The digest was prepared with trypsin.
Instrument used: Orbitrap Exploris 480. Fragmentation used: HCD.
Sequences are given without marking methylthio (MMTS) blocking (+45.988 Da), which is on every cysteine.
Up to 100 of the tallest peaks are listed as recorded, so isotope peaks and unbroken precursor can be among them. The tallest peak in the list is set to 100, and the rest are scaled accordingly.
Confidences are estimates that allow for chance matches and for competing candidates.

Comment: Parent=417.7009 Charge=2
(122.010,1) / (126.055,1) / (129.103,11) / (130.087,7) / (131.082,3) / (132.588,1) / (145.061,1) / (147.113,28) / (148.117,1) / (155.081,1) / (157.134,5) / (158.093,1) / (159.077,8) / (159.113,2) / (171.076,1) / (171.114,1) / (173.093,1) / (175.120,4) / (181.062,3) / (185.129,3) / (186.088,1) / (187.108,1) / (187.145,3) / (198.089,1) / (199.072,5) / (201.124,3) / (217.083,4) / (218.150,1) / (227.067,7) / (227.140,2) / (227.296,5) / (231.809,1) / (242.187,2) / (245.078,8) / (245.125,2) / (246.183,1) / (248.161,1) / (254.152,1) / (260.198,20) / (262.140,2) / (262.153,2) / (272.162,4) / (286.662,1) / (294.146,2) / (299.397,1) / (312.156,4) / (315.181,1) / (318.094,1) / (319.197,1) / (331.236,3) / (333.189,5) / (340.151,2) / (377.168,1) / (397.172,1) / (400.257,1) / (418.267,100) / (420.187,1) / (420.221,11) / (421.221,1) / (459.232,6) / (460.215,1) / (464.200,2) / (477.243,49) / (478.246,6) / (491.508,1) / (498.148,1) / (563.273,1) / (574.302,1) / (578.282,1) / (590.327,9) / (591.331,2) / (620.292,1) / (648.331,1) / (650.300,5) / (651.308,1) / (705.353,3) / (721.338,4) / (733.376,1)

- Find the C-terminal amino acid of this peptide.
  The residue is arginine (R).

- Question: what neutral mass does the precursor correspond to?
  833.387 Da, obtained as 2 × (m/z − 1.00728).

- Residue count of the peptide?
  8 residues.

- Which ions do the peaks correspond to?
  - 175.120: y1
- 262.153: y2
- 333.189: y3
- 420.221: y4
- 477.243: y5
- 590.327: y6
- 705.353: y7
- 245.078: b2
- 158.093: y1-17
- 245.125: y2-17
- 315.181: y3-18
- 459.232: y5-18
- 460.215: y5-17
- 286.662: y6-18(2+)
- 227.067: b2-18
- 340.151: b3-18
- 397.172: b4-18
- 217.083: a2
- 131.082: internal SA-28
- 145.061: internal GS
- 159.077: internal SA
- 171.114: internal IG
- 421.221: y4 iso1
- 478.246: y5 iso1
- 591.331: y6 iso1

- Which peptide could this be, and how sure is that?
  EDIGSASR
Confidence: very high, 99%